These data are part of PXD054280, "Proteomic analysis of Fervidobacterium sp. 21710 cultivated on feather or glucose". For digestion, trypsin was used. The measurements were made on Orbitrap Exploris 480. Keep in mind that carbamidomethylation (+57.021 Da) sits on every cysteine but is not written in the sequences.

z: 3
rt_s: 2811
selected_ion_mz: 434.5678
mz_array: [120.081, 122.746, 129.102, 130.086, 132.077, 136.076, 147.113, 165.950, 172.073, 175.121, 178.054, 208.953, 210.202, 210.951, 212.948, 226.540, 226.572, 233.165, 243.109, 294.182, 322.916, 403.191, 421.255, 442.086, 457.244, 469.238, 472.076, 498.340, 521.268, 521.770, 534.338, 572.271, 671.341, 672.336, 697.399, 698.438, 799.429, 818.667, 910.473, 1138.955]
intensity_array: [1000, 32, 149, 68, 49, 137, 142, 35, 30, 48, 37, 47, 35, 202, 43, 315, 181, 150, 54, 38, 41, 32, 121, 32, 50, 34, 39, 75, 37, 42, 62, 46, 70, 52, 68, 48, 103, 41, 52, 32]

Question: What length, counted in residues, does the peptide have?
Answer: Peptide length = 10 residues.

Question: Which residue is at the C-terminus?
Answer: The residue is lysine (K).

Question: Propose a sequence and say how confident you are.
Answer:
1) FLNQKVDYFK 99%

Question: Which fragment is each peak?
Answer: 120.081 is F immonium | 129.102 is y1-H2O | 130.086 is y1-NH3 | 136.076 is Y immonium | 147.113 is y1 | 233.165 is a2 | 243.109 is internal NQ | 294.182 is y2 | 457.244 is y3 | 521.268 is y8^2+ | 521.770 is y8^2+ iso1 | 572.271 is y4 | 671.341 is y5 | 799.429 is y6 | 910.473 is y7-NH3